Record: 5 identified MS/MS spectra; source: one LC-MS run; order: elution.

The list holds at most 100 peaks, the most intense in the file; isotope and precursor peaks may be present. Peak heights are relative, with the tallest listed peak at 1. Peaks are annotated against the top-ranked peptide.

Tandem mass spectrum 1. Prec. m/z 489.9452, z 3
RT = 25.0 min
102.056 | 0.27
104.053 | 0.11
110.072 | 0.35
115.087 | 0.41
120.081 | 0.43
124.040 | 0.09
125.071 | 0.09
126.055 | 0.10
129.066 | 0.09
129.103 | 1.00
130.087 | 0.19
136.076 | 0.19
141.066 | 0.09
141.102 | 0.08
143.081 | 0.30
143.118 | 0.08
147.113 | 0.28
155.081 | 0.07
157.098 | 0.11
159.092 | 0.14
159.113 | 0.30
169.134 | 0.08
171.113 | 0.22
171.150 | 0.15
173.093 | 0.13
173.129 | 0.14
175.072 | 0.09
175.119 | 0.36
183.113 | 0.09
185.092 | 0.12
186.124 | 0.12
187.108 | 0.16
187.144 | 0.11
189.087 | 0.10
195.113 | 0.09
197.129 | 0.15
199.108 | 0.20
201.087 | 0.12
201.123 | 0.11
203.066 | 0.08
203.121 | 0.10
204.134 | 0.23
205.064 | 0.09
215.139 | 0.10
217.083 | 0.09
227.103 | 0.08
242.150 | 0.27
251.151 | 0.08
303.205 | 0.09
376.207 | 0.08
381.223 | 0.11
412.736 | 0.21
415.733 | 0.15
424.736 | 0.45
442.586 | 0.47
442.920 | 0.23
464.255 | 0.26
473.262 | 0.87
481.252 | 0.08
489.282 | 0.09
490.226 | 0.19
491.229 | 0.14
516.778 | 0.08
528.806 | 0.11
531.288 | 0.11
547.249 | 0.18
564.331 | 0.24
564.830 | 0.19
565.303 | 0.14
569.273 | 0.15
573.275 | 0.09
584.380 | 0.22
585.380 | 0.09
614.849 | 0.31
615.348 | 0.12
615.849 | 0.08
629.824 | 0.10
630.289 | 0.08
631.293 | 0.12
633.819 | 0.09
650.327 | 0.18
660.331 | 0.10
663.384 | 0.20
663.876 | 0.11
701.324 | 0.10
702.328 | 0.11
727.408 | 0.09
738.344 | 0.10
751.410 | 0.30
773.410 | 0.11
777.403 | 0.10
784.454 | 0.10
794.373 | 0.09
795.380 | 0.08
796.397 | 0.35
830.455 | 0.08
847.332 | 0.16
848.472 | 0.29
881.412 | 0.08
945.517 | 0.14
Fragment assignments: immonium E at 102.06, a2 at 115.09, b2-H2O at 125.07, y1-H2O at 129.10, y1-NH3 at 130.09, b2 at 143.08, y1 at 147.11, y2-H2O at 186.12, y2-NH3 at 187.11, y2 at 204.13, y3 at 303.21, y14(3+) at 442.59, y14(3+)+i at 442.92, y11(2+) at 528.81, y12(2+) at 564.33, y12(2+)+i at 564.83, y6 at 584.38, y6+i at 585.38, y13(2+) at 614.85, y13(2+)+i at 615.35, y13(2+)+2i at 615.85, y14(2+) at 663.38, y8 at 784.45
Likeliest peptide: AAPTASGKAEPLAVGK
Match probability: 99%
Competing matches: none close

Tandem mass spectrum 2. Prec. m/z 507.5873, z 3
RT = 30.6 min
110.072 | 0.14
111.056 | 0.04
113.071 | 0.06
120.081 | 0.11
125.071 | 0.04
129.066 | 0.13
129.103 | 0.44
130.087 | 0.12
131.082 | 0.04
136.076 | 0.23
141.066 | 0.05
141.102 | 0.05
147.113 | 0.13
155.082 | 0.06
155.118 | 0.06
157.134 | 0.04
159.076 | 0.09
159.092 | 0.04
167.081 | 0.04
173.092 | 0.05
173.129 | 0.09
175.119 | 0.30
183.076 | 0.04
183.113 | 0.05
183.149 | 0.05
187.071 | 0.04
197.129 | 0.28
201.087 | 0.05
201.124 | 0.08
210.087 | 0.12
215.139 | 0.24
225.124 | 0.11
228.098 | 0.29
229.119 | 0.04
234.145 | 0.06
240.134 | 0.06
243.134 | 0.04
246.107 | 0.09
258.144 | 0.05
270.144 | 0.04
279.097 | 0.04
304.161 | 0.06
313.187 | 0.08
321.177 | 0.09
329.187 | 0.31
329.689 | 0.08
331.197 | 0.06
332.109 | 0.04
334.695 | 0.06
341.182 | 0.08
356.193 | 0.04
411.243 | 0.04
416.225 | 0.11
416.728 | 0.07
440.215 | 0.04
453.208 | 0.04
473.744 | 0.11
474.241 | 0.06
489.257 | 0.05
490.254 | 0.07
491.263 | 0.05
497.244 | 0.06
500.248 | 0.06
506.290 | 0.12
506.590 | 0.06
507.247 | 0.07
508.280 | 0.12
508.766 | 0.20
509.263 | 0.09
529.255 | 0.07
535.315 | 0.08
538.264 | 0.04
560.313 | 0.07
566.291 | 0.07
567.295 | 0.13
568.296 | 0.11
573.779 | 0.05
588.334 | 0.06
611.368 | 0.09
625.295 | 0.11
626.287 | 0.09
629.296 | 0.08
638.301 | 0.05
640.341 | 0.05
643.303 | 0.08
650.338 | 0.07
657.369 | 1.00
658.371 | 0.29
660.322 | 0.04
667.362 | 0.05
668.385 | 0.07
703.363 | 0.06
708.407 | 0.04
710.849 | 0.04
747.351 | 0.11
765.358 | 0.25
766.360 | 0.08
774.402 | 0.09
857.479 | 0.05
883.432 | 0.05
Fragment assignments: b2-H2O(2+) at 120.08, y1-H2O at 129.10, y1-NH3 at 130.09, y1 at 147.11, y2 at 234.15, b2-NH3 at 240.13, y3 at 321.18, b4-NH3 at 440.22, y5 at 535.32, b6-H2O at 625.30, b6-NH3 at 626.29, b6 at 643.30, y6 at 650.34, y7-H2O at 747.35, y7 at 765.36, y7+i at 766.36
Likeliest peptide: QKEADAIDDTLSSK
Match probability: 90%
Competing matches: none close

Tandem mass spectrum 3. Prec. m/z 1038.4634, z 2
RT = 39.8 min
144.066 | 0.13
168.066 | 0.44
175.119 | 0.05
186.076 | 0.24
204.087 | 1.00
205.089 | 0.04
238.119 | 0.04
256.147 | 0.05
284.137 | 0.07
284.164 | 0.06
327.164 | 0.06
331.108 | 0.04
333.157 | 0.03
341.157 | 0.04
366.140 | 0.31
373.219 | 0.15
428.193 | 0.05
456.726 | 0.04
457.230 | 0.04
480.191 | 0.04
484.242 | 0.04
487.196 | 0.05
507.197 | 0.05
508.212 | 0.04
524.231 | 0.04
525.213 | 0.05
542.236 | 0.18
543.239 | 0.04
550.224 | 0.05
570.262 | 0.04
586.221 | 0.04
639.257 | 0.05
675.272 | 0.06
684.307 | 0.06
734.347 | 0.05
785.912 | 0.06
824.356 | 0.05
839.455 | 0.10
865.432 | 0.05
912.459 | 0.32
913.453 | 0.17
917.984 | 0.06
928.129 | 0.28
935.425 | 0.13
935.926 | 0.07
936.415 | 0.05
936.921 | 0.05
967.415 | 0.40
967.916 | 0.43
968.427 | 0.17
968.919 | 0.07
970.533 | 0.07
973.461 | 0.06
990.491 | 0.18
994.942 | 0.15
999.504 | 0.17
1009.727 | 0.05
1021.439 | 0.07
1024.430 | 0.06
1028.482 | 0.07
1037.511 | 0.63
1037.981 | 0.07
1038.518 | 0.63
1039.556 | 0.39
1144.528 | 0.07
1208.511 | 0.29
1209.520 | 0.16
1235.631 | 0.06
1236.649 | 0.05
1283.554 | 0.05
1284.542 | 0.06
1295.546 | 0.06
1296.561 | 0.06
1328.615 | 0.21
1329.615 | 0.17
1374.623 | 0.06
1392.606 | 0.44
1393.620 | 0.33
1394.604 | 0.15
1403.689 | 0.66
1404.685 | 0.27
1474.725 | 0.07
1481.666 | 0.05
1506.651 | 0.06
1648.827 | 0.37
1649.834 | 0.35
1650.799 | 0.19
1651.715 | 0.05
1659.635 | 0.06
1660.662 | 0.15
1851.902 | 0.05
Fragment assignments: y1 at 175.12, y4 at 508.21, b6 at 570.26, b7 at 684.31, y7 at 824.36, y18(2+) at 967.42, y18(2+)+i at 967.92, y9 at 1024.43, y11 at 1208.51, y11+i at 1209.52, y12 at 1295.55, y13 at 1392.61, y13+i at 1393.62, y14 at 1506.65
Likeliest peptide: AAPWGSNPSPSAESTQAM[+15.9949]DR
Match probability: 90%
Competing matches: none close

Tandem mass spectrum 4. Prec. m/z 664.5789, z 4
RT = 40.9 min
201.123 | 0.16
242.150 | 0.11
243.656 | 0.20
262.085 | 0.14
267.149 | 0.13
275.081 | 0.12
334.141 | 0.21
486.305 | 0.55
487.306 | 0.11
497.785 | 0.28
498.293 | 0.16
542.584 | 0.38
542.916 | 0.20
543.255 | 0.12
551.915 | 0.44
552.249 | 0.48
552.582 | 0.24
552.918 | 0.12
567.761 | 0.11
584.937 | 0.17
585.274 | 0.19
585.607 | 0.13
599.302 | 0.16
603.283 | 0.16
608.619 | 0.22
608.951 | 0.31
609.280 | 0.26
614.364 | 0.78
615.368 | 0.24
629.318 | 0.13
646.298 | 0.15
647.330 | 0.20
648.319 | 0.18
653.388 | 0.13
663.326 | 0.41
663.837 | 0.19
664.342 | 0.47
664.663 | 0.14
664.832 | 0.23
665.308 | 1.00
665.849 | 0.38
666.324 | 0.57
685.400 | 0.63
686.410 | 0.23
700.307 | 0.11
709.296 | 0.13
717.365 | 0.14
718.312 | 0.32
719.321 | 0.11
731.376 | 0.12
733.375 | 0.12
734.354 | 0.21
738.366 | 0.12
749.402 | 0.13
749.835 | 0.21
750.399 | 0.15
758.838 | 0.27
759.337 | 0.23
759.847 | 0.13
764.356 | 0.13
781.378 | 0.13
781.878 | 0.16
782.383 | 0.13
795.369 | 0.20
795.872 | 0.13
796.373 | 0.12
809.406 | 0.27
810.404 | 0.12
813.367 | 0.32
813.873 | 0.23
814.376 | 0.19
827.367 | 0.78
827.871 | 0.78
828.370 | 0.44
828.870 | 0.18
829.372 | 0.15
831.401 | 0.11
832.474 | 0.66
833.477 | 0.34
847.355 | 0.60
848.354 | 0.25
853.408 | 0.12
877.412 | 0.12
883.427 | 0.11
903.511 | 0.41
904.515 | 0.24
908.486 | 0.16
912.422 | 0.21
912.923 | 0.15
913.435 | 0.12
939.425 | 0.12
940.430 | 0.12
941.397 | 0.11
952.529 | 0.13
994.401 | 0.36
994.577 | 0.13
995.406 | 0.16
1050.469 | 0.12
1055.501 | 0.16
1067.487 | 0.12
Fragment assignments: y4(2+) at 243.66, b2 at 262.09, y4 at 486.31, y4+i at 487.31, b14(3+) at 551.92, b14(3+)+i at 552.25, b14(3+)+2i at 552.58, b14(3+)+3i at 552.92, b15(3+) at 584.94, b15(3+)+i at 585.27, b15(3+)+2i at 585.61, b16(3+) at 608.62, b16(3+)+i at 608.95, b16(3+)+2i at 609.28, y6 at 614.36, y6+i at 615.37, y7 at 685.40, y7+i at 686.41, b12-H2O(2+) at 700.31, b12(2+) at 709.30, b13-H2O(2+) at 749.84, b13(2+) at 758.84, b13(2+)+i at 759.34, b14(2+) at 827.37, b14(2+)+i at 827.87, b14(2+)+2i at 828.37, b14(2+)+3i at 828.87, y8 at 832.47, y8+i at 833.48, y9 at 903.51, y9+i at 904.52, b16(2+) at 912.42, b16(2+)+i at 912.92
Likeliest peptide: C[+57.0215]TYRPAM[+15.9949]EGPHTVHVAFAGAPITR
Match probability: 90%
Competing matches: none close

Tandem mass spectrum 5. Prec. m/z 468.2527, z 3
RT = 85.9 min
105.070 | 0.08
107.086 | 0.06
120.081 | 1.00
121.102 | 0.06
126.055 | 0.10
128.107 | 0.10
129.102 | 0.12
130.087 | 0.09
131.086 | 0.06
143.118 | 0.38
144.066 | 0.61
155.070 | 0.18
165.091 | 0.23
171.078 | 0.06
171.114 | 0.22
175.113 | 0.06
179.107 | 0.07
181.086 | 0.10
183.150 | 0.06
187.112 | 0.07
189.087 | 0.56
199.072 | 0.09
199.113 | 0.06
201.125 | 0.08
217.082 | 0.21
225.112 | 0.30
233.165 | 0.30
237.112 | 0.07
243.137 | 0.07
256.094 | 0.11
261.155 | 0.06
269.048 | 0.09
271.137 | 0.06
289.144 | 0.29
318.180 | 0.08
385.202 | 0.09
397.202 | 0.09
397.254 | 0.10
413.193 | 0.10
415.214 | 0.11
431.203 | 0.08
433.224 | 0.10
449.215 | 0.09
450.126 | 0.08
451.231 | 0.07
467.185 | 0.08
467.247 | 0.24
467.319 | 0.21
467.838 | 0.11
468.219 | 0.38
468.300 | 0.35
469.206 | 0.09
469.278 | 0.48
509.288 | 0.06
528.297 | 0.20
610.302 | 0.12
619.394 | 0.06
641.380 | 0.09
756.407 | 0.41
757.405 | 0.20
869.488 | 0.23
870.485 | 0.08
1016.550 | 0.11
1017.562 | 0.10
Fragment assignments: immonium F at 120.08, y1-H2O at 129.10, y1-NH3 at 130.09, a2 at 189.09, b2-H2O at 199.07, b2 at 217.08, b3-H2O at 256.09, internal-GIF at 318.18, y3 at 397.25, y4 at 528.30, y5 at 641.38, y6 at 756.41, y6+i at 757.41, y7 at 869.49, y7+i at 870.49, y8 at 1016.55, y8+i at 1017.56
Likeliest peptide: DTGIFLDLMHLK
Match probability: 99%
Competing matches: none close

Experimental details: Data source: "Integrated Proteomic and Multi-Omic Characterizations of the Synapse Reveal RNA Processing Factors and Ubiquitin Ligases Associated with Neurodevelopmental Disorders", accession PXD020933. The study covers Homo sapiens and Mus musculus. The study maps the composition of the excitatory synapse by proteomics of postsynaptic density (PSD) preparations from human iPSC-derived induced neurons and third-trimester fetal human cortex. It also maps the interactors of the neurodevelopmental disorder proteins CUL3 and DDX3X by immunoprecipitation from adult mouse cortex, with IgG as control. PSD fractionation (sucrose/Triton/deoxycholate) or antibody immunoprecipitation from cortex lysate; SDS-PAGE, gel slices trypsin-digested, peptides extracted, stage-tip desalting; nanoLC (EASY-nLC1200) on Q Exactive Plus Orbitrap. Experimental condition: strain: hiPSC-derived induced neurons; material: induced neurons; time: 3 weeks; extract: postsynaptic density fraction. Proteolytic enzyme: trypsin. Fragmentation by HCD.